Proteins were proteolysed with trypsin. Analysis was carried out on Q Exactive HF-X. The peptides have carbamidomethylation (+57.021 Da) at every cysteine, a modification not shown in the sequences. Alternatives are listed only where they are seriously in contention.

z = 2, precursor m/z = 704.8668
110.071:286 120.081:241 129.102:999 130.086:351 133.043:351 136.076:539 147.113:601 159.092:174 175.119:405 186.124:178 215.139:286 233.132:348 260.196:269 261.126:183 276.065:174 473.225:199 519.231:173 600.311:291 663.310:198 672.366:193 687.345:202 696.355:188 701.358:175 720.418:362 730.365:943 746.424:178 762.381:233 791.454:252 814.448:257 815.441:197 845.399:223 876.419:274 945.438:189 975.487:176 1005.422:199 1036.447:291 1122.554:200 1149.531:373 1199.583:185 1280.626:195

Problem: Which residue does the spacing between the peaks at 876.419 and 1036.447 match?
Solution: The match is cysteine (C) with carbamidomethylation: gap 160.028, residue mass 160.031.

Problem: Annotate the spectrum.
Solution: imm F at 120.081, y1-18 at 129.102, y1-17 at 130.086, imm C(cam) at 133.043, y1 at 147.113, b2 at 186.124, y2 at 260.196, b6 at 663.310, precursor-17^2 at 696.355, y6 at 746.424, b7 at 762.381, b8 at 876.419, y8 at 975.487, b9 at 1036.447, y9 at 1122.554, b10 at 1149.531, y11 at 1280.626

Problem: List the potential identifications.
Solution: KGTFNDVNCLIK [0.99]

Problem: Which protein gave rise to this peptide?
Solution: C-type lectin domain-containing protein (DPMN_163140, A0A9D4EW71, Dreissena polymorpha), residues 369 to 380.

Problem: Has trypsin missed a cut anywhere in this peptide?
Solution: The number of missed sites is 1: after K1.